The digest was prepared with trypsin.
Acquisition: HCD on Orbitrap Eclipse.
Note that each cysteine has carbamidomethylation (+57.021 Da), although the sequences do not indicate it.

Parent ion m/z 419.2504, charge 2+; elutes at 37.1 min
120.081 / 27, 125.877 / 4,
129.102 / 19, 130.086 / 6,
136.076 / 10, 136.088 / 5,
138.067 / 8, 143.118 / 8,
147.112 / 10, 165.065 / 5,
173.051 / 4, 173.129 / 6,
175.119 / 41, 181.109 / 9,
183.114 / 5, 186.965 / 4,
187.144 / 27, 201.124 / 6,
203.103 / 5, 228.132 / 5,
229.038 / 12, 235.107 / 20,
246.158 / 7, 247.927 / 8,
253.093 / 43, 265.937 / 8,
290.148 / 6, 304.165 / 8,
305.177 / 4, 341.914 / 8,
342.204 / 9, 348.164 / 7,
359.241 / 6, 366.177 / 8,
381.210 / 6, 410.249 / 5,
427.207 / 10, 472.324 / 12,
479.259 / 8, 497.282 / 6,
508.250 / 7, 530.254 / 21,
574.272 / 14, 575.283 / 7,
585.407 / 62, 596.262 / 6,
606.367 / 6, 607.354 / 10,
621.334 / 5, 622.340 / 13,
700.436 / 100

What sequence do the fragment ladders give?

The precursor sits at m/z 419.2504 with charge 2+, so the neutral mass is 836.486 Da.

y series (read from the C-terminus; start 19.018, water plus a proton):
y1 175.119: +156.101 = R
y2 246.158: +71.039 = A
y3 359.241: +113.083 = L/I
y4 472.324: +113.083 = L/I
y5 585.407: +113.083 = L/I
y6 700.436: +115.029 = D
From the final y ion to the whole peptide (MH+): 137.06 = H

b series, read from the N-terminus, starting from a proton (1.007):
b2 253.093: +252.086 = a gap (could be D + H, in either order)
b3 366.177: +113.084 = L/I
b4 479.259: +113.082 = L/I
Interval from the last b ion to the full peptide (MH+ less H2O): 340.22 = a gap of unknown composition

The matched peptide is HDLLLAR, calculated mass 836.487 Da. Telling L from I takes more than these masses.

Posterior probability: 0.99
Matched peaks: y1 (175.12), y2 (246.16), b2 (253.09), y6-NH3++ (342.20), b3-H2O (348.16), y3 (359.24), b3 (366.18), prec-H2O++ (410.25), y4 (472.32), b4 (479.26), y5 (585.41), y6 (700.44)